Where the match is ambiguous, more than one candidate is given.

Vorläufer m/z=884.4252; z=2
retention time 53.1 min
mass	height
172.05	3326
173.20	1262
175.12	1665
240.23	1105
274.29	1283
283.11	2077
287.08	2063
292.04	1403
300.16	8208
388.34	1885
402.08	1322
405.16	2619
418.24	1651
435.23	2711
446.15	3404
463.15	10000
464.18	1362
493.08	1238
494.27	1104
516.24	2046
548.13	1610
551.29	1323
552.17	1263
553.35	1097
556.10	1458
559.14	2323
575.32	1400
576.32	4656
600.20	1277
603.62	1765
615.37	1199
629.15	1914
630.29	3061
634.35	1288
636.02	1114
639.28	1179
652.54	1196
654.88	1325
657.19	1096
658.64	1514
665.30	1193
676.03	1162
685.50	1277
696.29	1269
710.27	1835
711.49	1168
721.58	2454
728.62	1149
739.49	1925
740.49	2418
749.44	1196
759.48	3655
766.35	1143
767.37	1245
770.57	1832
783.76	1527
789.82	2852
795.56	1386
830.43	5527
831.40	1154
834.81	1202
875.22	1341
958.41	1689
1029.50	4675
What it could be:
1) [Carbamyl]-QQYLYAQAENQNVR, probability 90%
Theoretical neutral mass: 1766.8336 Da
Share of listed intensity explained: 51%
From protein: Protein GrpE (grpE, A0ABU5LU01)
Observed mass: 1766.836 Da
Residues the ladder does not order: none
Fragment ions:
m/z 463.15: b3
m/z 300.16: b2
m/z 830.43: y7
m/z 1029.50: y9
m/z 576.32: b4
m/z 759.48: y6
m/z 446.15: b3-NH3
m/z 172.05: b1
m/z 630.29: y5
m/z 435.23: a3
m/z 559.14: b4-NH3
m/z 283.11: b2-NH3
m/z 516.24: y4
m/z 739.49: b5
m/z 388.34: y3
m/z 958.41: y8
m/z 175.12: y1
m/z 464.18: b3 isotope
m/z 274.29: y2
m/z 831.40: y7 isotope

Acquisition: Species listed for the study: Rhizobium sp. Leaf68 and Sphingomonas sp. Leaf257. The peptides result from digestion with trypsin. Precursors were fragmented using HCD; instrument: Orbitrap Fusion. Low-resolution MS/MS; allow 0.5 m/z on fragment masses.